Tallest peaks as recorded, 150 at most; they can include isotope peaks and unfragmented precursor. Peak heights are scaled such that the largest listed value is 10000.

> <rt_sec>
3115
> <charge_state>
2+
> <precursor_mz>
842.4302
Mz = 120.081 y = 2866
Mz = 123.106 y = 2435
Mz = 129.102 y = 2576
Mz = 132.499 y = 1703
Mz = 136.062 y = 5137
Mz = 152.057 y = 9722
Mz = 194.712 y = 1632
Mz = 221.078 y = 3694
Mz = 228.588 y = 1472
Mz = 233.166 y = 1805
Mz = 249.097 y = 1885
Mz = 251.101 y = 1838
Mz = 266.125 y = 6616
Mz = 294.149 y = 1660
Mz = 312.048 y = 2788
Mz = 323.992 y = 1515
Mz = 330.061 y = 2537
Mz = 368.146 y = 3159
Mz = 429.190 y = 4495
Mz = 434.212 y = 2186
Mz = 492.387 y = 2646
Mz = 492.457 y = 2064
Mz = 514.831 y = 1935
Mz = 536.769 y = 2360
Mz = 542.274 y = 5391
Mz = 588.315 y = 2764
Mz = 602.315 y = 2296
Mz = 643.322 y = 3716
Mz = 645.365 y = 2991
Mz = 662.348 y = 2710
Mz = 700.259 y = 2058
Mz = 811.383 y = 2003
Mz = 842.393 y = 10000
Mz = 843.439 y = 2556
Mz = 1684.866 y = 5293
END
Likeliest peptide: HQYITKM(+15.99)TAIIFSD (0.99)
Modified residues: oxidation on M7; Error: +7.2 ppm; Share of listed intensity explained: 32%; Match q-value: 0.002; Species: Homo sapiens; Observed mass: 1682.846 Da; Stretches of unproven order: H1-Q2, K6-I10, S13-D14
Peak labels: [(120.081, "immonium F"), (221.078, "y(2)"), (249.097, "b(2)-NH3"), (266.125, "b(2)"), (368.146, "y(3)"), (429.190, "b(3)"), (536.769, "b(9)-H2O^2+"), (542.274, "b(4)"), (602.315, "b(10)^2+"), (643.322, "b(5)")]

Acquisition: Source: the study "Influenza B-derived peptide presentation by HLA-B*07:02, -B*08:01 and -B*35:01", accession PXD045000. Sampled organism(s): Homo sapiens. Keep in mind that nobody digested this sample with a protease before measuring it. Data were collected on Q Exactive.